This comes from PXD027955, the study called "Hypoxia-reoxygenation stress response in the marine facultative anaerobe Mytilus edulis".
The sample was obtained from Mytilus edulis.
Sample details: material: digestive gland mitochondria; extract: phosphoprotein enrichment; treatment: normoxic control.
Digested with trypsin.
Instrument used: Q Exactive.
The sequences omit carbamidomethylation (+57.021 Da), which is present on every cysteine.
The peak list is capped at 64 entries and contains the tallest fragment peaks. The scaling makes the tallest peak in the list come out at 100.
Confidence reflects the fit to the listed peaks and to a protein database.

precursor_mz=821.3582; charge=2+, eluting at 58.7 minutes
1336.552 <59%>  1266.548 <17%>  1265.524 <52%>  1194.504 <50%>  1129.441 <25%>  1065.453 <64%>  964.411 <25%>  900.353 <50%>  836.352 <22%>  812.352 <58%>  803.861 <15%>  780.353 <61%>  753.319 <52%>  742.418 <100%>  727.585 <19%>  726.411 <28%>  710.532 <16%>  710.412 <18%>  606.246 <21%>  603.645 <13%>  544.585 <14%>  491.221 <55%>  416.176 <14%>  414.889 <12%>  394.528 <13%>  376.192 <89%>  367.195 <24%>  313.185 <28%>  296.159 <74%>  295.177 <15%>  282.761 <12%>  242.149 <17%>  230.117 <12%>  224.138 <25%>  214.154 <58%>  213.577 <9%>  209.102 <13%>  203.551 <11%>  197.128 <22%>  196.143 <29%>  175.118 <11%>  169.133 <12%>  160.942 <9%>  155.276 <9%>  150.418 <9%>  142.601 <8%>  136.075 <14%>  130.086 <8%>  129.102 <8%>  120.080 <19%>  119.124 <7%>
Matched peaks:
376.19 → y4
296.16 → b3-NH3
1065.45 → y10-CH4SO
812.35 → p-H2O²⁺
214.15 → a2
491.22 → y5
753.32 → y7
900.35 → y8
1194.50 → y11-CH4SO
313.19 → b3
224.14 → b2-H2O
964.41 → y9-CH4SO
1129.44 → y10
367.20 → b4-NH3
836.35 → y8-CH4SO
606.25 → y6
120.08 → immonium F
1266.55 → b11
242.15 → b2
295.18 → b3-H2O
175.12 → y1
Peptide call: QLAAETQM(+15.99)FDDGSGR (0.99)
Error: -5.0 ppm; Protein: HP domain-containing protein (MEDL_37849, A0A8S3SYM4); Organism: Mytilus edulis; Neutral mass: 1640.702 Da; Residues the ladder does not order: Q1-L2, A4-E5, T6-Q7, G12-G14